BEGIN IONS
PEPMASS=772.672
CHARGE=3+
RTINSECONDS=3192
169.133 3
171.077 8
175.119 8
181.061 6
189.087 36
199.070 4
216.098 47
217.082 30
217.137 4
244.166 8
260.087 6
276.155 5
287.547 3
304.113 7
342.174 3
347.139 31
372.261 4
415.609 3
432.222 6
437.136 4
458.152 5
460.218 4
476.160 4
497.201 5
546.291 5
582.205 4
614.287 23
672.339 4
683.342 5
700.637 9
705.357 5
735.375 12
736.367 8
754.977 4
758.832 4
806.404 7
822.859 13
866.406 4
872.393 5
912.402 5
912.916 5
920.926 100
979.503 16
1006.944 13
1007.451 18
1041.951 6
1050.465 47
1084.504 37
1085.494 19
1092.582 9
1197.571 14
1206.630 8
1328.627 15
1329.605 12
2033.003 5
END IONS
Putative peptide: SESGDPVQC(cam)RDEC(cam)LHELER
Assignment confidence: 0.99
Share of listed intensity explained: 46%
Bonds covered: 10 of 18
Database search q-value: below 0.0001
Source protein: Adenosylmethionine-8-amino-7-oxononanoate aminotransferase (bioA, A0ABM5M0F2)
Organism: Bacillus atrophaeus
Residues whose order the peaks leave open: S1-E2, G4-D5, C9-D11, E12-L14, E16-E18
Assignments: 175.119 y1; 546.291 y4; 683.342 y5; 342.174 y5^2; 1085.494 y8; 758.832 y11^2; 822.859 y12^2; 872.393 y13^2; 920.926 y14^2; 1050.465 y17^2; 217.082 b2; 304.113 b3; 476.160 b5; 912.402 y14-17^2; 1041.951 y17-17^2; 199.070 b2-18; 458.152 b5-18; 189.087 a2; 260.087 SGD internal
Probably mixed in: SQMIYDTSDMKPK/2 at m/z 772.36, with 216.098 b2; 244.166 y2; 347.139 b3; 372.261 y3; 460.218 b4; 705.357 y6; 806.404 y7; 1197.571 y10

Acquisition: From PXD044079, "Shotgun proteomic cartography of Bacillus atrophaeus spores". The sample was obtained from Bacillus atrophaeus ATCC 9372. The sample: strain: ATCC 9372; material: spores; extract: SDS-PAGE single band, trypsin digest. The digest was prepared with trypsin. Run on Q Exactive HF.